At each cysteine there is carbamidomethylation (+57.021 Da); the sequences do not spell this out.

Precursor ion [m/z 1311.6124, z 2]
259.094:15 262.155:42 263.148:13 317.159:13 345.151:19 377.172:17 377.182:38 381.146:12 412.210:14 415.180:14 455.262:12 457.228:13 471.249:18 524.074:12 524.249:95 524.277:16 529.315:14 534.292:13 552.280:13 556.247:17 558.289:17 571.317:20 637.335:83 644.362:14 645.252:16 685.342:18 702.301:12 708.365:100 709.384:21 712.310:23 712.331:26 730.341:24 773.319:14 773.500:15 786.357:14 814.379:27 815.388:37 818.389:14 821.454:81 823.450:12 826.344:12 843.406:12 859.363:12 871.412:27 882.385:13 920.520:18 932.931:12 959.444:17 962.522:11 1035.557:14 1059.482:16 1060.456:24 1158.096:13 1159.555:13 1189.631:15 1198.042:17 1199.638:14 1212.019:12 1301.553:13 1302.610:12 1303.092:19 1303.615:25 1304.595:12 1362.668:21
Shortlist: {"IVDEIDEGSTADYYDVLSLFDSR": 0.90}
Mods: none
Calculated mass: 2621.2021 Da
Precursor mass error: +3.1 ppm
Intensity explained: 28%
Cleavages seen: 9 of 22
Source protein: Mammalian ependymin-related protein 1 (EDS130_LOCUS11098, A0A813REV6)
Location: 57-79
Observed mass: 2621.210 Da
Fragment matches: y2+ = 262.155 | y3+ = 377.182 | b4+ = 457.228 | y4+ = 524.249 | y5+ = 637.335 | b6+ = 685.342 | b7+ = 814.379 | b8+ = 871.412 | b10+ = 1059.482 | precursor-H2O++ = 1302.610 | precursor-NH3++ = 1303.092

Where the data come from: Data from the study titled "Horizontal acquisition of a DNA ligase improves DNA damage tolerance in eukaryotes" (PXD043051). Material from Adineta vaga was analysed. Sample details: material: whole animal soluble protein extract. The proteins were cleaved with trypsin. Analysis was carried out on timsTOF Pro.